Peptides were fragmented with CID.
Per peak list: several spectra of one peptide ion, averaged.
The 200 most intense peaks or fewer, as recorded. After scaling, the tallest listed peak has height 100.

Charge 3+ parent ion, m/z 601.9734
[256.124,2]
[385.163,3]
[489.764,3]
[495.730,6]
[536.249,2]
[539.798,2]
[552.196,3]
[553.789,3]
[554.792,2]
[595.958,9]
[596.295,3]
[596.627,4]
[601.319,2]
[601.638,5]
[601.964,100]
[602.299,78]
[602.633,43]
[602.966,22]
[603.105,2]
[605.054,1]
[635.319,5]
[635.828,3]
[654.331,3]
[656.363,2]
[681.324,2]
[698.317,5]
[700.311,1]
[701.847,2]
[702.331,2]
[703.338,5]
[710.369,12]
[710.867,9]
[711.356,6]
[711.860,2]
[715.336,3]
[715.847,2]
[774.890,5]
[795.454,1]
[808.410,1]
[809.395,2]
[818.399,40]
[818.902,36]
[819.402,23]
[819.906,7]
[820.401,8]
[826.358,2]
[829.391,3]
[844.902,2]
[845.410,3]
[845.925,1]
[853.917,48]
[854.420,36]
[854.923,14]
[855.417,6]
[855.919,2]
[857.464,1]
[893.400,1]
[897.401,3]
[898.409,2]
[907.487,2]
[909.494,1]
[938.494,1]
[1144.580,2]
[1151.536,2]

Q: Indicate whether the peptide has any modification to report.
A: Yes. Modification(s): carbamidomethylation on C13.

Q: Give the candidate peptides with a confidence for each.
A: PASEIRPGVAQYC[+57.0215]VEK (prob. 0.99)

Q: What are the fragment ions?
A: 256.124 = b3; 385.163 = b4; 489.764 = b10++; 552.196 = internal-YC[+57.0215]VE; 553.789 = b11++; 595.958 = parent-H2O+++; 596.295 = parent-H2O+++ isotope; 596.627 = parent-H2O+++ 2nd isotope; 601.964 = parent+++; 602.299 = parent+++ isotope; 602.633 = parent+++ 2nd isotope; 602.966 = parent+++ 3rd isotope; 635.319 = b12++; 635.828 = b12++ isotope; 654.331 = b6; 698.317 = y5; 701.847 = y12-NH3++; 710.369 = y12++; 710.867 = y12++ isotope; 715.336 = b13++; 715.847 = b13++ isotope; 774.890 = y13++; 808.410 = b8; 809.395 = y14-H2O++; 818.399 = y14++; 818.902 = y14++ isotope; 819.402 = y14++ 2nd isotope; 819.906 = y14++ 3rd isotope; 826.358 = y6; 829.391 = b15++; 844.902 = y15-H2O++; 845.410 = y15-NH3++; 845.925 = y15-NH3++ isotope; 853.917 = y15++; 854.420 = y15++ isotope; 854.923 = y15++ 2nd isotope; 855.417 = y15++ 3rd isotope; 897.401 = y7; 898.409 = y7 isotope; 907.487 = b9

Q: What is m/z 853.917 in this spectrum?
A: For m/z 853.917, the assignment is y15++: the last 15 residues (ASEIRPGVAQYCVEK), charge 2+.